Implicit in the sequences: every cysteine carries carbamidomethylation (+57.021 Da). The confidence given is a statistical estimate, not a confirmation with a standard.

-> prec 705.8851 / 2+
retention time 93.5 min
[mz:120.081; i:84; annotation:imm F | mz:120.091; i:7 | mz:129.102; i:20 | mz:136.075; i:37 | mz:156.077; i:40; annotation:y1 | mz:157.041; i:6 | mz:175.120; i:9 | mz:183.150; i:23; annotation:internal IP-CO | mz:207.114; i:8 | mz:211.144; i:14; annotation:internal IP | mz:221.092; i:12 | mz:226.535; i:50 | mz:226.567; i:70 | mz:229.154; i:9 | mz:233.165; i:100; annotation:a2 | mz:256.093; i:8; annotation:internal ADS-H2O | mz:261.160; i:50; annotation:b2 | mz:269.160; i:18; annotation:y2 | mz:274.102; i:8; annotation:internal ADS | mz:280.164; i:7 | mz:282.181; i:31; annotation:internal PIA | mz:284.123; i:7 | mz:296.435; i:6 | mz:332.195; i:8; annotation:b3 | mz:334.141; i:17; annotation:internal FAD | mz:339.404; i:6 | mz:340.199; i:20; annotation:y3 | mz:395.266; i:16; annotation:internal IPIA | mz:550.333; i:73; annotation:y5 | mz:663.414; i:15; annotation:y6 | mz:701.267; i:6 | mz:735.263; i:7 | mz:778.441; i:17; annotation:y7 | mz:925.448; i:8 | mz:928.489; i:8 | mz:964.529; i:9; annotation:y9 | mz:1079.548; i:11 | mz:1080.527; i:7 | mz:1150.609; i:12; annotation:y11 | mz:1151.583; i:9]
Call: LFADSVDIPIALH (firm, 99%)
Mods: none
Calculated monoisotopic mass: 1409.7555 Da
Precursor mass error: +0.1 ppm
Explained intensity: 64%
Backbone bonds with an ion: 9 of 12
Taxon: Fervidobacterium changbaicum
Observed mass: 1409.756 Da
Peptide ends: one end was not made by the enzyme

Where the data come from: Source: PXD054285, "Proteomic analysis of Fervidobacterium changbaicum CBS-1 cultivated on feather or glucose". organism=Fervidobacterium changbaicum. Recorded for this sample: strain: CBS-1; genome: CP026721. Cleavage enzyme: trypsin. Tandem mass spectra were obtained on Orbitrap Exploris 480.